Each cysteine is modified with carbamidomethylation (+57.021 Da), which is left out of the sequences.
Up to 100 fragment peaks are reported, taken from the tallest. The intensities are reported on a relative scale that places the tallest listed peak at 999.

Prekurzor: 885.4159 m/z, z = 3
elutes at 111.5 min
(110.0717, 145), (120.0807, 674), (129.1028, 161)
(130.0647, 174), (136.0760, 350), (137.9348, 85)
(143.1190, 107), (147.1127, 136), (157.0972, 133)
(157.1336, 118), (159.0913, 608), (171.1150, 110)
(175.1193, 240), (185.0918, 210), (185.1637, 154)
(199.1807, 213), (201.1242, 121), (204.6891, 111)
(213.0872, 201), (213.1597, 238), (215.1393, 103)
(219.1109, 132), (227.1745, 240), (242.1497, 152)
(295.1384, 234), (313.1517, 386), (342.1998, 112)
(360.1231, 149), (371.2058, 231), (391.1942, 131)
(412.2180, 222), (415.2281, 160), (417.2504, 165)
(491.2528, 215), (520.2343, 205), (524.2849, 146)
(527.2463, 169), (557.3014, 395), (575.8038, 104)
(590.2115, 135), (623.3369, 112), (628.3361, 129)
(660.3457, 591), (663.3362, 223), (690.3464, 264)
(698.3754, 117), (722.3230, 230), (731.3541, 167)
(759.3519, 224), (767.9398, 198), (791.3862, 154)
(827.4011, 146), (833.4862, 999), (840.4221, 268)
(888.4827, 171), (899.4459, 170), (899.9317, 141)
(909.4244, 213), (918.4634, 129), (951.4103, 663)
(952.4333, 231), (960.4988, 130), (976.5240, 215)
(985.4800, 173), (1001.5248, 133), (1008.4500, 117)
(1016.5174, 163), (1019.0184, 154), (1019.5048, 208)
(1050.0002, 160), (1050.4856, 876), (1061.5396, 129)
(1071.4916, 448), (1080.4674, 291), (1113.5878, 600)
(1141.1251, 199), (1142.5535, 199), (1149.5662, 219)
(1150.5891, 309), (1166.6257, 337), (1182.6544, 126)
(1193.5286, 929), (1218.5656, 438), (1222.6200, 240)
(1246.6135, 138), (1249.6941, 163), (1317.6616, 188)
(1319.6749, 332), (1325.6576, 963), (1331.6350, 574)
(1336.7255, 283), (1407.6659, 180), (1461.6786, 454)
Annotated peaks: 175.1193 is y1 +R, 391.1942 is y3 +SE, 520.2343 is y4 +E, 690.3464 is y6 +GI, 791.3862 is y7 +T, 951.4103 is y8 +C, 1050.4856 is y9 +V, 1149.5662 is y10 +V, 1461.6786 is y13 +PSQ, 731.3541 is y13++, 722.3230 is b7, 1080.4674 is b10 +WDG, 1193.5286 is b11 +L, 295.1384 is internal-PSQ-H2O, 313.1517 is internal-PSQ, 412.2180 is internal-PSQV, 110.0717 is imm H, 120.0807 is imm F, 159.0913 is imm W
Assignment: HFPPDGAWDGLPSQVVCTGIESER
Estimated confidence: 90%
Other possibilities: none close
Molecular formula: C116H172N32O38S; Explained intensity: 30%; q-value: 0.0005; Stretches of unproven order: H1-A7, W8-G10, P12-Q14, G19-I20, S22-E23
Probable second peptide in the scan: RLVDCDPASGFLPDPGSAEAALAAGAK/3 at m/z 886.11, with 147.1127 is y1, 1071.4916 is b10, 1113.5878 is y13, 1325.6576 is y15, 1331.6350 is b12

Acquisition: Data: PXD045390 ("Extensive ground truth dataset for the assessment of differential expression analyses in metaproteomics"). The protein sample was treated with trypsin for digestion. Recorded with HCD fragmentation (instrument: Orbitrap Exploris 480).